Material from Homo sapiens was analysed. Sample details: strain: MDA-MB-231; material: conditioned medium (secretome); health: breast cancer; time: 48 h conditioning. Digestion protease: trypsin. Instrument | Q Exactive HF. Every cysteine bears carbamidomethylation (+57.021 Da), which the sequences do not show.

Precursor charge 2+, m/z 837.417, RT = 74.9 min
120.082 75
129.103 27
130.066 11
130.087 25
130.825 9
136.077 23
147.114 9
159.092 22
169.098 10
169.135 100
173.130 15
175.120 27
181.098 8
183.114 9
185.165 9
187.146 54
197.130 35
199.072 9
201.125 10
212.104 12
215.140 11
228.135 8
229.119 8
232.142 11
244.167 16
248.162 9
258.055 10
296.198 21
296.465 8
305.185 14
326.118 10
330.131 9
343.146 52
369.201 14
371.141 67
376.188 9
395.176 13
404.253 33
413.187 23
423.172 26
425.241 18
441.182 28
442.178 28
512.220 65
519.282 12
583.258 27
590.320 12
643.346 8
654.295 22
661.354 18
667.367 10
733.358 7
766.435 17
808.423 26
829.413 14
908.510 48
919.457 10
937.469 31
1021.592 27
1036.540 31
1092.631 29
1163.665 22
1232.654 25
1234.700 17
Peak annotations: [(147.114, "y(1) +K"), (248.162, "y(2) +T"), (305.185, "y(3) +G"), (404.253, "y(4) +V"), (519.282, "y(5) +D"), (590.320, "y(6) +A"), (661.354, "y(7) +A"), (808.423, "y(8) +F"), (937.469, "y(9) +E"), (1036.540, "y(10) +V"), (1232.654, "y(12) +PV"), (258.055, "b(2) +CN[-17.0265]"), (371.141, "b(3) +L"), (442.178, "b(4) +A"), (129.103, "y(1)-H2O"), (130.087, "y(1)-NH3"), (643.346, "y(7)-H2O"), (919.457, "y(9)-H2O"), (343.146, "a(3)"), (296.198, "internal PVV"), (376.188, "internal VEF"), (425.241, "internal PVVE"), (120.082, "imm F")]
Match: CN[-17.0265]LAPVVEFAADVGTK
P(correct): 75%
Precursor neutral mass: 1672.819 Da